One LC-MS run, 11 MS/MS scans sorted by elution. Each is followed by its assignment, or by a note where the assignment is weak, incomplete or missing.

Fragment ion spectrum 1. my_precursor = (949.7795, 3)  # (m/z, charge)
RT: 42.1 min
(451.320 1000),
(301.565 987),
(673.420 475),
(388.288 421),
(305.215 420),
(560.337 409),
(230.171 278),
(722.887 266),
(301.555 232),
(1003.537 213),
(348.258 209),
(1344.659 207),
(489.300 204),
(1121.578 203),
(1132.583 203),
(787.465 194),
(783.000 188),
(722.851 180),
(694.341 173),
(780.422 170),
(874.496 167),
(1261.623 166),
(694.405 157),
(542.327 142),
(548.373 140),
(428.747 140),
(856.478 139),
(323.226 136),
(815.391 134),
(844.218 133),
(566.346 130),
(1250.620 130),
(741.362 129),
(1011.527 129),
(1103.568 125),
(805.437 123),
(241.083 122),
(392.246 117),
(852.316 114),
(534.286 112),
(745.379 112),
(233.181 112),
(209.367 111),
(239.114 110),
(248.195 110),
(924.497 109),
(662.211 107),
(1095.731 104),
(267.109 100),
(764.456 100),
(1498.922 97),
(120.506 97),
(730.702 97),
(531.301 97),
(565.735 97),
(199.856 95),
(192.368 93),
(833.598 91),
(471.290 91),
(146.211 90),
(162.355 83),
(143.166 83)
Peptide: (+304.21)-PSALNSEEET(+79.97)HEQSTEQDK(+304.21)
Confidence in the match: about even
Close rivals: (+304.21)-PSALNSEEETHEQS(+79.97)TEQDK(+304.21), less likely
Source protein: SPARC-like protein 1 (Sparcl1, P70663) | Species: Mus musculus | Measured neutral mass: 2846.317 Da
Identified fragments for the first candidate:
m/z 451.320: y1
m/z 566.346: y2
m/z 694.405: y3
m/z 924.497: y5
m/z 1011.527: y6
m/z 489.300: b2
m/z 560.337: b3
m/z 673.420: b4
m/z 787.465: b5
m/z 874.496: b6
m/z 1003.537: b7
m/z 1132.583: b8
m/z 1261.623: b9
m/z 805.437: y4-H2O
m/z 1121.578: y7-H2O
m/z 1250.620: y8-H2O
m/z 694.341: y9-H2O(2+)
m/z 471.290: b2-H2O
m/z 542.327: b3-H2O
m/z 856.478: b6-H2O
m/z 1344.659: b10-H3PO4
m/z 741.362: b11-H3PO4(2+)
m/z 239.114: int. HE-CO
m/z 267.109: int. HE
m/z 305.215: intact tag

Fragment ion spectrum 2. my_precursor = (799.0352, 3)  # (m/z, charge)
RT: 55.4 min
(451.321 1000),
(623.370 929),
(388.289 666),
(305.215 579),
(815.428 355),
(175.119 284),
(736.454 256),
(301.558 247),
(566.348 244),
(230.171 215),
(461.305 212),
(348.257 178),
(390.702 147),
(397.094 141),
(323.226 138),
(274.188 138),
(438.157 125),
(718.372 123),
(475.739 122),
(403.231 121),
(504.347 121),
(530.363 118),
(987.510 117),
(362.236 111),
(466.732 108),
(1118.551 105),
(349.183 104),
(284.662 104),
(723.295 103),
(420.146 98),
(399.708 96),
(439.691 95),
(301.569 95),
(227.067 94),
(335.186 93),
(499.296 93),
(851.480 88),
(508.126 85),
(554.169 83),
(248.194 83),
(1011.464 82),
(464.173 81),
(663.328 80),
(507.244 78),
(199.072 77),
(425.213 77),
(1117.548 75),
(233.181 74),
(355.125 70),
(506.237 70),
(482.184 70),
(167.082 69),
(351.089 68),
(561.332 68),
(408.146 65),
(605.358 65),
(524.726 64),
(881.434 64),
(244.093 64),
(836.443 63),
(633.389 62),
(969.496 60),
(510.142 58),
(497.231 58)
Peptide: (+304.21)-GHS(+79.97)ET(+79.97)STLSSQPSIDEVR picked at isotope +1
Confidence in the match: less likely
Close rivals: (+304.21)-GHS(+79.97)ETS(+79.97)TLSSQPSIDEVR picked at isotope +1, less likely; (+304.21)-GHS(+79.97)ETST(+79.97)LSSQPSIDEVR picked at isotope +1, less likely
Measured neutral mass: 2394.084 Da (M+1 peak)
Identified fragments for the first candidate:
m/z 175.119: y1
m/z 274.188: y2
m/z 403.231: y3
m/z 718.372: y6
m/z 815.428: y7
m/z 1117.548: y10
m/z 362.236: b1
m/z 499.296: b2
m/z 399.708: y7-NH3(2+)
m/z 507.244: y9-NH3(2+)
m/z 284.662: b3-H3PO4(2+)
m/z 349.183: b4-H3PO4(2+)
m/z 439.691: b5-H3PO4(2+)
m/z 305.215: intact tag
m/z 1118.551: y10+i

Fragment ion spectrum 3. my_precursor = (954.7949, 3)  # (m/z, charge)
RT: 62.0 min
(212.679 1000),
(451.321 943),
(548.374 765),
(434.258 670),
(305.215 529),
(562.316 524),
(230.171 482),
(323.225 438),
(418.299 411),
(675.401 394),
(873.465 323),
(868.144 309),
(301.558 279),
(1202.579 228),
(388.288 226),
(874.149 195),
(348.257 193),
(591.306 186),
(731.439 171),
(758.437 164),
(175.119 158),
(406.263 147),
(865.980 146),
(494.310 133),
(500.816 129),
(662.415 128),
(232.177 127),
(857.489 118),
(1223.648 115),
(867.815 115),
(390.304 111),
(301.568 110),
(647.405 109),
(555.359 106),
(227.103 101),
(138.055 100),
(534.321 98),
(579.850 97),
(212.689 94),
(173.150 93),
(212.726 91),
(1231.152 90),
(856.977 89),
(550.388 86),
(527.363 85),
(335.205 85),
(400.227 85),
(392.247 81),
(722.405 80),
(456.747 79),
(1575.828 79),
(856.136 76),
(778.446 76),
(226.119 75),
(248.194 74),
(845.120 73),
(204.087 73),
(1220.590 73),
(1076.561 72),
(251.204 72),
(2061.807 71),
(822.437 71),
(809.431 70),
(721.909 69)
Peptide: (+304.21)-EQLM(+15.99)NS(+79.97)SLGSGTASLRS(+79.97)NPK(+304.21) picked at isotope +1
Confidence in the match: about even
Close rivals: (+304.21)-EQLM(+15.99)NSS(+79.97)LGSGTASLRS(+79.97)NPK(+304.21) picked at isotope +1, less likely; (+304.21)-EQLM(+15.99)NSSLGSGT(+79.97)ASLRS(+79.97)NPK(+304.21) picked at isotope +1, less likely; (+304.21)-EQLM(+15.99)NSSLGS(+79.97)GTASLRS(+79.97)NPK(+304.21) picked at isotope +1, less likely
Measured neutral mass: 2861.363 Da (M+1 peak)
Identified fragments for the first candidate:
m/z 451.321: y1
m/z 548.374: y2
m/z 662.415: y3
m/z 434.258: b1
m/z 562.316: b2
m/z 675.401: b3
m/z 822.437: b4
m/z 731.439: y4-H3PO4
m/z 500.816: y6-H3PO4(2+)
m/z 579.850: y8-H3PO4(2+)
m/z 758.437: b4-CH4SO
m/z 406.263: a1
m/z 534.321: a2
m/z 647.405: a3
m/z 305.215: intact tag

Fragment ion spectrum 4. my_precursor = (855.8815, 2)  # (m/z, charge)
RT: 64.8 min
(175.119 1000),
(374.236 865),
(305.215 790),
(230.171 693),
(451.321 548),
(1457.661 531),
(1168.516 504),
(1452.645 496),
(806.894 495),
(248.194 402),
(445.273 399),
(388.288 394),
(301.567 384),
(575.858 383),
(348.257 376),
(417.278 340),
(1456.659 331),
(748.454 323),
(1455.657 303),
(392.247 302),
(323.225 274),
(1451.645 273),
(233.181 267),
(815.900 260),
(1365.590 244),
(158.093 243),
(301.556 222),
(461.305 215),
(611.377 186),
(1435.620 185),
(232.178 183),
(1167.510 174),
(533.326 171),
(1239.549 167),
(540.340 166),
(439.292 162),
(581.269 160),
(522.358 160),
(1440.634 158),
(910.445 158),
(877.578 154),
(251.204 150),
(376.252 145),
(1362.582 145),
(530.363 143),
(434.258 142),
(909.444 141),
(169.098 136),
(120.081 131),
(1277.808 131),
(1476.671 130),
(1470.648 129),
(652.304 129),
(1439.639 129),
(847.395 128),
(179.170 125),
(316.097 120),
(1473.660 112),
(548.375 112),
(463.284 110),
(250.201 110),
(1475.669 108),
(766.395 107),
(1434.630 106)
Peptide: [+304.2071]-S[+79.9663]APC[+58.0055]GSLAFSGDR picked at isotope +1
Confidence in the match: highly likely
Close rivals: [+304.2071]-SAPC[+58.0055]GS[+79.9663]LAFSGDR picked at isotope +1, less likely
Source protein: Microtubule-associated protein 1A (Map1a, Q9QYR6) | Species: Mus musculus | Measured neutral mass: 1709.748 Da (M+1 peak)
Identified fragments for the first candidate:
m/z 175.119: y1
m/z 581.269: y5
m/z 652.304: y6
m/z 909.444: y9
m/z 1167.510: y11
m/z 158.093: y1-NH3
m/z 445.273: b2-H3PO4
m/z 847.395: b6-H3PO4
m/z 120.081: immonium F
m/z 305.215: intact tag
m/z 910.445: y9+i
m/z 1168.516: y11+i

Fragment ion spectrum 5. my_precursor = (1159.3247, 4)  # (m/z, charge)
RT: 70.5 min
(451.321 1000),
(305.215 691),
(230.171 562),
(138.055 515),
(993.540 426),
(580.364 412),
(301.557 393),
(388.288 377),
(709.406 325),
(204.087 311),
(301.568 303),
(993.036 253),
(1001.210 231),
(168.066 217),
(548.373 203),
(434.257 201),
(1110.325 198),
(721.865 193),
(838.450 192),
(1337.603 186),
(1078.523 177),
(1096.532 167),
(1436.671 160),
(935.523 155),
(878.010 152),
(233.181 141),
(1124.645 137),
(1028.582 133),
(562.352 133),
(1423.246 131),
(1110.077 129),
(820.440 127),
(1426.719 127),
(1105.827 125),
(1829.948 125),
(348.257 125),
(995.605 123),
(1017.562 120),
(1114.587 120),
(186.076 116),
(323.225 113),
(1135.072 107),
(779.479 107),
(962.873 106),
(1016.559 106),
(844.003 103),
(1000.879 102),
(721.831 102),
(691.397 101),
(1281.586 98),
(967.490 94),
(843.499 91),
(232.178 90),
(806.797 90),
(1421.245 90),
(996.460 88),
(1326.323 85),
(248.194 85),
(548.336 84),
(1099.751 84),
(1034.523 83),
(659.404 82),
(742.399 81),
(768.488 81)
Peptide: (+304.21)-EK(+304.21)EEK(+304.21)ES(+79.97)DDK(+304.21)PEIEDVGS(+79.97)DEEEEEK(+304.21) picked at isotope +2
Confidence in the match: highly likely
Chemical formula: C159[13C]35H314N34[15N]10O79P2 | Explained intensity: 45% | Source protein: Heat shock protein HSP 90-alpha (Hsp90aa1, P07901) | Species: Mus musculus | Measured neutral mass: 4633.270 Da (M+2 peak)
Identified fragments:
m/z 451.321: y1
m/z 580.364: y2
m/z 709.406: y3
m/z 838.450: y4
m/z 967.490: y5
m/z 1096.532: y6
m/z 434.257: b1
m/z 995.605: b3
m/z 1124.645: b4
m/z 843.499: b6(2+)
m/z 562.352: y2-H2O
m/z 691.397: y3-H2O
m/z 820.440: y4-H2O
m/z 1078.523: y6-H2O
m/z 1337.603: y9-H3PO4
m/z 1436.671: y10-H3PO4
m/z 878.010: b7-H3PO4(2+)
m/z 935.523: b8-H3PO4(2+)
m/z 993.036: b9-H3PO4(2+)
m/z 659.404: int. K(+304.21)PE
m/z 305.215: intact tag
m/z 844.003: b6(2+)+i
m/z 993.540: b9-H3PO4(2+)+i

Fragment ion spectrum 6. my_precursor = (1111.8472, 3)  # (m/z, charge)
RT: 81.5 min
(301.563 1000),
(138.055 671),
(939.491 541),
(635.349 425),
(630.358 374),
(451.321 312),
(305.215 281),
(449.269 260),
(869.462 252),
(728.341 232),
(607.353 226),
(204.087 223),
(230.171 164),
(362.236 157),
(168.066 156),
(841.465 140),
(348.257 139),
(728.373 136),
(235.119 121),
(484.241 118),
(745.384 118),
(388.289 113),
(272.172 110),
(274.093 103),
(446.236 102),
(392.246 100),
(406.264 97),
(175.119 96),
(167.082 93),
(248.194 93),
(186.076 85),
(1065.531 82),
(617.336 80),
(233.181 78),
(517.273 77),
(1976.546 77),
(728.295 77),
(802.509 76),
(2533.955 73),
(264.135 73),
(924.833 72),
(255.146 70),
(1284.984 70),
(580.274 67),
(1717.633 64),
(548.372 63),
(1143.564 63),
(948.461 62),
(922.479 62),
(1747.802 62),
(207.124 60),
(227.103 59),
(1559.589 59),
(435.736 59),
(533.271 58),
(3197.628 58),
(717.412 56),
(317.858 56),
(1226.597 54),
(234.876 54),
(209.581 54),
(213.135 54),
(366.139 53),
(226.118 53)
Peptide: (+304.21)-GSWPHPTGLDGGSGETQEAGS(+79.97)PPDLASSPR picked at isotope +2
Confidence in the match: highly likely
Chemical formula: C132[13C]7H213N38[15N]2O53P | Explained intensity: 39% | Source protein: Transmembrane protein 200C (Tmem200c, J3QK46) | Species: Mus musculus | Measured neutral mass: 3332.520 Da (M+2 peak)
Identified fragments:
m/z 175.119: y1
m/z 272.172: y2
m/z 446.236: y4
m/z 517.273: y5
m/z 630.358: y6
m/z 745.384: y7
m/z 939.491: y9
m/z 362.236: b1
m/z 449.269: b2
m/z 635.349: b3
m/z 869.462: b5
m/z 255.146: y2-NH3
m/z 1065.531: y11-H3PO4
m/z 533.271: y11-H3PO4(2+)
m/z 617.336: b3-H2O
m/z 607.353: a3
m/z 841.465: a5
m/z 484.241: int. PTGLD
m/z 305.215: intact tag

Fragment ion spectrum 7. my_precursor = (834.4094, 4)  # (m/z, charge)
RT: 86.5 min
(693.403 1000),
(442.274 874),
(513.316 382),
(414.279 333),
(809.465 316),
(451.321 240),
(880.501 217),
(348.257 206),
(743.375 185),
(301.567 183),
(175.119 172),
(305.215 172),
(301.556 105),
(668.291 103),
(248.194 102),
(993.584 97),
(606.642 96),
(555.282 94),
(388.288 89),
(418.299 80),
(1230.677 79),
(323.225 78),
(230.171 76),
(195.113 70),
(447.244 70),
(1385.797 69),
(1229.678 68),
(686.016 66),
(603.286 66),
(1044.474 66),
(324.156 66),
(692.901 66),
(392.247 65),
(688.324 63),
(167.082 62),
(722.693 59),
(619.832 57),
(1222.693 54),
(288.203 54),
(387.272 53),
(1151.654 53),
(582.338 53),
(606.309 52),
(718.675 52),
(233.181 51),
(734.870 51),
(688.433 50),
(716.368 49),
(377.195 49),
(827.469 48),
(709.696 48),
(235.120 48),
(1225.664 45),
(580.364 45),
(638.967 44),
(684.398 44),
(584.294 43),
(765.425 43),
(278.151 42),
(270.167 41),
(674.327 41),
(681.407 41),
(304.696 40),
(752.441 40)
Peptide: (+304.21)-HPPEQTNGVHT(+79.97)PPHVASALAGAVS(+79.97)PGALR picked at isotope +2
Confidence in the match: more likely than not
Close rivals: (+304.21)-HPPEQT(+79.97)NGVHTPPHVASALAGAVS(+79.97)PGALR picked at isotope +2, less likely
Source protein: F-box only protein 42 (Fbxo42, Q6PDJ6) | Species: Mus musculus | Measured neutral mass: 3333.608 Da (M+2 peak)
Identified fragments for the first candidate:
m/z 175.119: y1
m/z 288.203: y2
m/z 513.316: y5
m/z 442.274: b1
m/z 270.167: b2(2+)
m/z 765.425: b4
m/z 447.244: b5(2+)
m/z 582.338: y6-H3PO4
m/z 681.407: y7-H3PO4
m/z 752.441: y8-H3PO4
m/z 809.465: y9-H3PO4
m/z 880.501: y10-H3PO4
m/z 993.584: y11-H3PO4
m/z 1151.654: y13-H3PO4
m/z 1222.693: y14-H3PO4
m/z 414.279: a1
m/z 324.156: int. PPE
m/z 305.215: intact tag

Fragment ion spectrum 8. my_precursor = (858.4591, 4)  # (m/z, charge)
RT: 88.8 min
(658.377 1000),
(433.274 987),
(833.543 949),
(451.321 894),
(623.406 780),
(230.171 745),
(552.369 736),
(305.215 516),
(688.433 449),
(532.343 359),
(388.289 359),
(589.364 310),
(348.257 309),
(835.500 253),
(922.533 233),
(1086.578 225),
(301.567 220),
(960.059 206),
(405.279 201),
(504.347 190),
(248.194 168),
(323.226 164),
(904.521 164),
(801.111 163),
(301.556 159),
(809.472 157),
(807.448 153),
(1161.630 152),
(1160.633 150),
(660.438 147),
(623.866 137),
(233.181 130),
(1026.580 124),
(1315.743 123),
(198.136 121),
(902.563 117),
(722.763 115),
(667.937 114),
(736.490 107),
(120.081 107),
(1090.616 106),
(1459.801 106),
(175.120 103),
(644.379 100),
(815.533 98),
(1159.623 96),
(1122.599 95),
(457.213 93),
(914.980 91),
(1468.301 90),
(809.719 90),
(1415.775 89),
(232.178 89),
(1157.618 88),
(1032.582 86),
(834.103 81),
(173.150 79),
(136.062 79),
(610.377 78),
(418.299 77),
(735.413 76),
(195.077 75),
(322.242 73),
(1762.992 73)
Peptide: (+304.21)-QVGVFSPARS(+79.97)PGTEEAK(+304.21)S(+79.97)PLATK(+304.21) picked at isotope +1
Confidence in the match: almost certain
Chemical formula: C127[13C]21H246N32[15N]6O49P2 | Explained intensity: 64% | Source protein: [F-actin]-monooxygenase MICAL3 (Mical3, Q8CJ19) | Species: Mus musculus | Measured neutral mass: 3429.807 Da (M+1 peak)
Identified fragments:
m/z 451.321: y1
m/z 552.369: y2
m/z 623.406: y3
m/z 736.490: y4
m/z 833.543: y5
m/z 433.274: b1
m/z 532.343: b2
m/z 589.364: b3
m/z 688.433: b4
m/z 835.500: b5
m/z 922.533: b6
m/z 1090.616: b8
m/z 623.866: b9(2+)
m/z 815.533: y5-H2O
m/z 902.563: y6-H3PO4
m/z 667.937: y7-H3PO4(2+)
m/z 960.059: y13-H3PO4(2+)
m/z 904.521: b6-H2O
m/z 1315.743: b10-H3PO4
m/z 658.377: b10-H3PO4(2+)
m/z 735.413: b12-H3PO4(2+)
m/z 914.980: b15-H3PO4(2+)
m/z 405.279: a1
m/z 504.347: a2
m/z 660.438: a4
m/z 120.081: immonium F
m/z 305.215: intact tag

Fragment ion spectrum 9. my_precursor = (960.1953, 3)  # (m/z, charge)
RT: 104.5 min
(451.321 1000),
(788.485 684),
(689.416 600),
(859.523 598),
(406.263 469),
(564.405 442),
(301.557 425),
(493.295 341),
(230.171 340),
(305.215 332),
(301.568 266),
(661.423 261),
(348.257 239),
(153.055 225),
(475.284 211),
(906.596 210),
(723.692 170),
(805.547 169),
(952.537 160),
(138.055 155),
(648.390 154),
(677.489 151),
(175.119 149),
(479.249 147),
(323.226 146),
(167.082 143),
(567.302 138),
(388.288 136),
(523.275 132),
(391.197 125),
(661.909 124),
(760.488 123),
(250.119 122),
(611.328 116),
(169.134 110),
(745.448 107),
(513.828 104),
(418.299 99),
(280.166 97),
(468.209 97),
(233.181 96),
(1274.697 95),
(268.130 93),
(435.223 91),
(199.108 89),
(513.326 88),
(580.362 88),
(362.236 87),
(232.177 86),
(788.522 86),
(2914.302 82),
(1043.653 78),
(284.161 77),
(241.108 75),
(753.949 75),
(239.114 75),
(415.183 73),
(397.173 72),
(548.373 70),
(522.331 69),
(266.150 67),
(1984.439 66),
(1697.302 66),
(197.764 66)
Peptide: (+304.21)-TSPVVAPTSEPSS(+79.97)PLHTQLLK(+304.21) picked at isotope +1
Confidence in the match: highly likely
Chemical formula: C113[13C]14H212N27[15N]4O41P | Explained intensity: 56% | Source protein: SLIT-ROBO Rho GTPase-activating protein 2 (Srgap2, Q91Z67) | Species: Mus musculus | Measured neutral mass: 2877.564 Da (M+1 peak)
Identified fragments:
m/z 451.321: y1
m/z 564.405: y2
m/z 677.489: y3
m/z 805.547: y4
m/z 906.596: y5
m/z 1043.653: y6
m/z 522.331: y6(2+)
m/z 406.263: b1
m/z 493.295: b2
m/z 689.416: b4
m/z 788.485: b5
m/z 859.523: b6
m/z 788.522: y4-NH3
m/z 513.326: y6-H2O(2+)
m/z 661.909: y9-H3PO4(2+)
m/z 753.949: y11-H3PO4(2+)
m/z 475.284: b2-H2O
m/z 661.423: a4
m/z 760.488: a5
m/z 199.108: int. PT
m/z 239.114: int. HT
m/z 266.150: int. SPV-H2O
m/z 284.161: int. SPV
m/z 415.183: int. PTSE
m/z 305.215: intact tag
m/z 513.828: y6-H2O(2+)+i

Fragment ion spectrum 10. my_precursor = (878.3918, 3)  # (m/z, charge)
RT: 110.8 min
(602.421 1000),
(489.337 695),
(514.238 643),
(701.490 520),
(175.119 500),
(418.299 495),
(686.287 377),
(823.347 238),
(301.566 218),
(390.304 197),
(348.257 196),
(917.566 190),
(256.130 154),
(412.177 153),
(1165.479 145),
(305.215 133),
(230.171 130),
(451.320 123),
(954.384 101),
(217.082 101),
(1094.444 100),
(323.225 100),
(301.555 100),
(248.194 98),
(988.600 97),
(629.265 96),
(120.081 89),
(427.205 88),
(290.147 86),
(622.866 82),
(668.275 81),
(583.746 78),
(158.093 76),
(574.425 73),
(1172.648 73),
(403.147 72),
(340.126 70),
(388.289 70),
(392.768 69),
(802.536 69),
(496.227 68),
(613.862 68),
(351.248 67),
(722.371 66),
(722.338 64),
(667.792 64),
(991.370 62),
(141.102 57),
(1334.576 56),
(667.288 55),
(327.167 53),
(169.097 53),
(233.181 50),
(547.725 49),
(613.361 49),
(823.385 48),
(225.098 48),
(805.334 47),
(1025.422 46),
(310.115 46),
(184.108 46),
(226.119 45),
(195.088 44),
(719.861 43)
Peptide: (+304.21)-LALVTDADS(+79.97)VAS(+79.97)AMHGDSHDR picked at isotope +1
Confidence in the match: almost certain
Chemical formula: C96[13C]7H169N29[15N]2O43P2S | Explained intensity: 74% | Source protein: Isoform 2 of Mechanosensitive cation channel TMEM63B (Tmem63b, Q3TWI9-2) | Species: Mus musculus | Measured neutral mass: 2632.154 Da (M+1 peak)
Identified fragments:
m/z 175.119: y1
m/z 290.147: y2
m/z 427.205: y3
m/z 514.238: y4
m/z 629.265: y5
m/z 686.287: y6
m/z 823.347: y7
m/z 412.177: y7(2+)
m/z 954.384: y8
m/z 1025.422: y9
m/z 418.299: b1
m/z 489.337: b2
m/z 602.421: b3
m/z 701.490: b4
m/z 802.536: b5
m/z 917.566: b6
m/z 988.600: b7
m/z 158.093: y1-NH3
m/z 496.227: y4-H2O
m/z 668.275: y6-H2O
m/z 805.334: y7-H2O
m/z 1094.444: y10-H3PO4
m/z 547.725: y10-H3PO4(2+)
m/z 1165.479: y11-H3PO4
m/z 1172.648: b9-H3PO4
m/z 390.304: a1
m/z 574.425: a3
m/z 195.088: int. HG
m/z 217.082: int. TD
m/z 225.098: int. SH
m/z 310.115: int. HGD
m/z 340.126: int. DSH
m/z 403.147: int. TDAD
m/z 305.215: intact tag

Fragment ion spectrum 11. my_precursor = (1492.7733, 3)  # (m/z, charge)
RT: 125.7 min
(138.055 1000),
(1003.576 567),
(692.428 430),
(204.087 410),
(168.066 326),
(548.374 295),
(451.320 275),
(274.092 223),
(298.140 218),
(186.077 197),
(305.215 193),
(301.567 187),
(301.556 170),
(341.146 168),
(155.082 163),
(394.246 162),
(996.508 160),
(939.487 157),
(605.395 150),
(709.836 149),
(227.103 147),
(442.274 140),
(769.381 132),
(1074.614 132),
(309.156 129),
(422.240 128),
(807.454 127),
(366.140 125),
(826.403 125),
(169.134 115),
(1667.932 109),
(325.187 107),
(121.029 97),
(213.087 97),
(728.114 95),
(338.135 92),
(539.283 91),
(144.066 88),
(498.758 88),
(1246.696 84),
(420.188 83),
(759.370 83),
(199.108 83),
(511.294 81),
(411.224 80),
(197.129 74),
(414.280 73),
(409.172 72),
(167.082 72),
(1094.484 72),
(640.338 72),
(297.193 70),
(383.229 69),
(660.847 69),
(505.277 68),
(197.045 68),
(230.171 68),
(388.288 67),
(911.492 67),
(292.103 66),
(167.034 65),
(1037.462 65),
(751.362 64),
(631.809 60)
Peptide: (+304.21)-HS(+79.97)EEGLGPVQVVAEIPDQPEALQPGPGITAAPVDSGPK(+304.21) picked at isotope +1
Confidence in the match: highly likely
Chemical formula: C182[13C]14H315N46[15N]4O66P | Explained intensity: 50% | Source protein: Proline-rich transmembrane protein 2 (Prrt2, E9PUL5) | Species: Mus musculus | Measured neutral mass: 4475.298 Da (M+1 peak)
Identified fragments:
m/z 451.320: y1
m/z 548.374: y2
m/z 605.395: y3
m/z 692.428: y4
m/z 807.454: y5
m/z 1003.576: y7
m/z 1074.614: y8
m/z 1246.696: y10
m/z 1667.932: y15
m/z 442.274: b1
m/z 1037.462: b6
m/z 1094.484: b7
m/z 709.836: b10(2+)
m/z 759.370: b11(2+)
m/z 511.294: b2-H3PO4
m/z 640.338: b3-H3PO4
m/z 769.381: b4-H3PO4
m/z 826.403: b5-H3PO4
m/z 939.487: b6-H3PO4
m/z 996.508: b7-H3PO4
m/z 498.758: b7-H3PO4(2+)
m/z 660.847: b10-H3PO4(2+)
m/z 414.280: a1
m/z 298.140: int. PEA
m/z 309.156: int. PGPG
m/z 325.187: int. PVQ
m/z 341.146: int. PDQ
m/z 411.224: int. AEIP
m/z 422.240: int. PGPGI
m/z 539.283: int. PEALQ
m/z 305.215: intact tag

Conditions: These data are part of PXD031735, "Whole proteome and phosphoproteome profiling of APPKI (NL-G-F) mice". The sample material stems from Mus musculus. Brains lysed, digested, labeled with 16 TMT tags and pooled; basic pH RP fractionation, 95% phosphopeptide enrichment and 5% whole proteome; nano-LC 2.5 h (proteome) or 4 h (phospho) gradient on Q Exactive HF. Sample details: material: brain. Protein digestion was performed with trypsin. Acquisition: HCD on Q Exactive HF.